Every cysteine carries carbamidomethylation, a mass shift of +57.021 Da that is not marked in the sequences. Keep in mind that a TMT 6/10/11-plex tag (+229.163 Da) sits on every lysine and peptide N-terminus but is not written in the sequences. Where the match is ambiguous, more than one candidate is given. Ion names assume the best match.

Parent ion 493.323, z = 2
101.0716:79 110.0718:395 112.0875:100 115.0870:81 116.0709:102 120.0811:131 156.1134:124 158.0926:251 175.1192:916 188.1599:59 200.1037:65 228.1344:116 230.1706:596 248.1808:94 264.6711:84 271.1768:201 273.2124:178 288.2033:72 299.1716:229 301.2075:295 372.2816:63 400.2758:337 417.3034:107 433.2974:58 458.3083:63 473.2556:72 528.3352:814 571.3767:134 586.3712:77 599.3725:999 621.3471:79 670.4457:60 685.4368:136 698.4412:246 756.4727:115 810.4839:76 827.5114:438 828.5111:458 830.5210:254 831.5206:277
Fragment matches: {"imm(Q)": 101.0716, "imm(R-NH3)": 112.0875, "y1-NH3": 158.0926, "y1": 175.1192, "internal-QA": 200.1037, "internal-VQ": 228.1344, "intact tag": 230.1706, "y2-NH3": 271.1768, "a1": 273.2124, "y2": 288.2033, "internal-VQA": 299.1716, "b1": 301.2075, "a2": 372.2816, "b2": 400.2758, "y4": 458.3083, "b3": 528.3352, "a4": 571.3767, "y5": 586.3712, "b4": 599.3725, "a5": 670.4457, "y6": 685.4368, "b5": 698.4412}
Candidates, best first:
1. AVQAVLR (0.99)
Formula: C41[13C]4H81N12[15N]O11
Cleavages seen: 6 of 6
Order not shown by the fragments: none

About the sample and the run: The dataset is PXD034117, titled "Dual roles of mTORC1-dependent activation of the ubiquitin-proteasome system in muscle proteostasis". Source species: Mus musculus. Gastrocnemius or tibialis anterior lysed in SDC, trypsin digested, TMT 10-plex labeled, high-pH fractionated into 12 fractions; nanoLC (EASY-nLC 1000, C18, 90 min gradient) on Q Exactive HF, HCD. Sample conditions: material: skeletal muscle. Protease used: trypsin. Note that the instrument was Q Exactive HF.